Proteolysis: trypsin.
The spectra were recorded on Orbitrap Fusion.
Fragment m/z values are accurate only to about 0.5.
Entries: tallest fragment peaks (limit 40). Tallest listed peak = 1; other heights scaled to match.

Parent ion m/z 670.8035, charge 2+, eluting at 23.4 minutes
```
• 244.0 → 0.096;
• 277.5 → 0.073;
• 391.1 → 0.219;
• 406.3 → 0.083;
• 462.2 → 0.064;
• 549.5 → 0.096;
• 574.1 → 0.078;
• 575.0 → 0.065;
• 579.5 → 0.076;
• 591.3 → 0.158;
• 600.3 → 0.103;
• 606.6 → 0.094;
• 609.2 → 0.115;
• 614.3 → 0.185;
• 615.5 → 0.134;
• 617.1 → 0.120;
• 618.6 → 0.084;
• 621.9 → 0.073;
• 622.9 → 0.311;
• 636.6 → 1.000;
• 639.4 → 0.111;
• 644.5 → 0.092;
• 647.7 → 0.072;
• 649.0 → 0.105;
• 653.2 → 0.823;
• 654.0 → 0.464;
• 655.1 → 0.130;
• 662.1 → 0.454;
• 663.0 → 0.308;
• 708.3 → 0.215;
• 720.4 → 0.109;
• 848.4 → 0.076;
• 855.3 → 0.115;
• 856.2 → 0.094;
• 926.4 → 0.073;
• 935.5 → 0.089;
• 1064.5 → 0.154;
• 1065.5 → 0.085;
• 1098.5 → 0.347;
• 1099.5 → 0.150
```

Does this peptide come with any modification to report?
Nope.

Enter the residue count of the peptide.
It has 11 residues.

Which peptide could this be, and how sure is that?
1. FEESQESLSER (very strong, 99%)

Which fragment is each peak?
- 391.1: y(3)
- 406.3: b(3)
- 574.1: y(5)-NH3
- 591.3: y(5)
- 662.1: p-H2O++
- 720.4: y(6)
- 848.4: y(7)
- 935.5: y(8)
- 1064.5: y(9)
- 1065.5: y(9) 13C

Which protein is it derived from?
Type I restriction enzyme endonuclease subunit (B2M23_14885, A0AAC9QW72), residues 370 to 380.

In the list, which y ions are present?
y3, y5, y6, y7, y8 and y9.

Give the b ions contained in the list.
b3.